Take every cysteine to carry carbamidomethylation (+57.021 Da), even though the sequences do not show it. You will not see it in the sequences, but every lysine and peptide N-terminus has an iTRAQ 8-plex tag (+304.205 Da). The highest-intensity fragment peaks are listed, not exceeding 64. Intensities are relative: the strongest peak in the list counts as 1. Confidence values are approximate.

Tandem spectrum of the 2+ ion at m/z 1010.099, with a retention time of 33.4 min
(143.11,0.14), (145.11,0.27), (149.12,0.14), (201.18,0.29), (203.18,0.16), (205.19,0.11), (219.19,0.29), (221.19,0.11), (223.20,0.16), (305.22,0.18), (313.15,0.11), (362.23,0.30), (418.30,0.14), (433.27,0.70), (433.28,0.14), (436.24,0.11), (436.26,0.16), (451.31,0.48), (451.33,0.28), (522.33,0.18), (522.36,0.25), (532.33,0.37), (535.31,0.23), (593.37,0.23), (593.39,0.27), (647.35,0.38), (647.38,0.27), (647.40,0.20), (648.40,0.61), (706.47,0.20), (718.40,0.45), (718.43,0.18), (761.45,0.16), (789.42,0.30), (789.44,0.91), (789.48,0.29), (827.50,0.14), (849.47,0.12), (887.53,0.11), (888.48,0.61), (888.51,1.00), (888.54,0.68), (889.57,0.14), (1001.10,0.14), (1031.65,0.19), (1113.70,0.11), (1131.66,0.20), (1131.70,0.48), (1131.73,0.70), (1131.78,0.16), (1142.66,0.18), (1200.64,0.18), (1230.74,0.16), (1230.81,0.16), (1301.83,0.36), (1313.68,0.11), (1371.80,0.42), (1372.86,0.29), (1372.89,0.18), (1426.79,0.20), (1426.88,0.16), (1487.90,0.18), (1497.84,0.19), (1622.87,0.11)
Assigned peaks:
* 451.31 = y1+
* 522.36 = y2+
* 593.39 = y3+
* 706.47 = y4+
* 1131.70 = y8+
* 1301.83 = y10+
* 1372.86 = y11+
* 1487.90 = y12+
* 362.23 = b1+
* 433.27 = b2+
* 647.38 = b4+
* 718.40 = b5+
* 789.44 = b6+
* 888.51 = b7+
* 1200.64 = b10+
* 1426.79 = b12+
* 1497.84 = b13+
* 1113.70 = y8-H2O+
* 1001.10 = precursor-H2O++
* 313.15 = int(PTN)
Call: GAVDAAVPTNIIAAK
Probability: 0.99
Modifications: only the fixed ones | Intensity explained: 41% | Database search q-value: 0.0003 | Protein: V-type proton ATPase subunit H (ATP6V1H, A0ABI7XEG8) | Residues: 8-22 | Order not shown by the fragments: P8-N10

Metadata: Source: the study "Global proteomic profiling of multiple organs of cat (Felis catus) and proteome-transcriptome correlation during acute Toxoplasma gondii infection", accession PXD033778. The sample was prepared from Felis catus. Digestion enzyme: trypsin. What were the spectra measured on? TripleTOF 5600.